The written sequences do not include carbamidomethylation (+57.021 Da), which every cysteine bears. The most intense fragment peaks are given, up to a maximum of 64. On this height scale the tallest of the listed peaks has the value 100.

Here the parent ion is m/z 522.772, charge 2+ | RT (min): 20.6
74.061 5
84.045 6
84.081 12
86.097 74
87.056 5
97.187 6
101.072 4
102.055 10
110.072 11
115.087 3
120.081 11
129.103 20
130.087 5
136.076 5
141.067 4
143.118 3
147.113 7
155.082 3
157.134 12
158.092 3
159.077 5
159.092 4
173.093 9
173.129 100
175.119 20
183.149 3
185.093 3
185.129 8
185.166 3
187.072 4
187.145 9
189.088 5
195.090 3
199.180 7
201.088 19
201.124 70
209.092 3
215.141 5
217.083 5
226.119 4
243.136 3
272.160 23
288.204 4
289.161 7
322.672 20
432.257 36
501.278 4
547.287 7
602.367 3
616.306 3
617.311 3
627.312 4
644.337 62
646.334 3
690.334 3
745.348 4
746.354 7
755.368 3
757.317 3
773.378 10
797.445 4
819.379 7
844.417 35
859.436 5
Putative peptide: SLAEPDGSIR, secure
PTMs: none | Formula: C43H73N13O17 | Theoretical neutral mass: 1043.5247 Da | Explained intensity: 70% | Observed mass: 1043.529 Da | Termini: one end was not made by the enzyme | Order taken from the database: S1-L2, G7-S8
Fragment matches:
  84.05 E-H2O immonium
  86.10 L/I immonium
  102.06 E immonium
  157.13 int LA-CO
  158.09 y(1)-NH3
  173.09 int AE-CO
  173.13 a(2)
  175.12 y(1)
  185.13 int LA
  201.09 int AE
  201.12 b(2)
  272.16 b(3)
  288.20 y(2)
  322.67 y(6)(2+)
  432.26 y(4)
  547.29 y(5)
  627.31 y(6)-NH3
  644.34 y(6)
  755.37 y(7)-H2O
  773.38 y(7)
  844.42 y(8)

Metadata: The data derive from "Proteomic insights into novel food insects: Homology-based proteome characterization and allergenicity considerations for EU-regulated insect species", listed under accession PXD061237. Sample conditions: material: dried whole insect powder. The proteins were cleaved with trypsin. The instrument was Q Exactive HF.